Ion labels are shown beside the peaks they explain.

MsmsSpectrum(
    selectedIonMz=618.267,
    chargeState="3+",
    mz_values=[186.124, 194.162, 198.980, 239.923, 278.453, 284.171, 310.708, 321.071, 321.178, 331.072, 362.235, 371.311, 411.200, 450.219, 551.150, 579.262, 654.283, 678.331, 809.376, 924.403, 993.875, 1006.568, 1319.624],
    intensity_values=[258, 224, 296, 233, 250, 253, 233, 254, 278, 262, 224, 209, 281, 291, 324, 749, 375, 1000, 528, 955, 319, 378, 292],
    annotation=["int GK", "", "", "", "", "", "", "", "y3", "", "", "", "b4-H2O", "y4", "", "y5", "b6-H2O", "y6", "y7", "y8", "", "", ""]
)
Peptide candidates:
1) ENGKNEEQDMVEESSK: 90%
PTMs: none
Monoisotopic mass: 1851.7793 Da
Bond coverage: 6 of 15
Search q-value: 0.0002
Source protein: SAGA complex subunit SPT7 (SPT7, P35177)
Residues: 652-667
Organism: Saccharomyces cerevisiae
Order taken from the database: E1-Q8, S14-K16

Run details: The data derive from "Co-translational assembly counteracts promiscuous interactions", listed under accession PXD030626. Source organism: Saccharomyces cerevisiae. Sample conditions: material: affinity pull-down eluate. For digestion, trypsin was used. The peptides were measured on Orbitrap Fusion Lumos. Note that fragments of known charge are reported as if singly charged.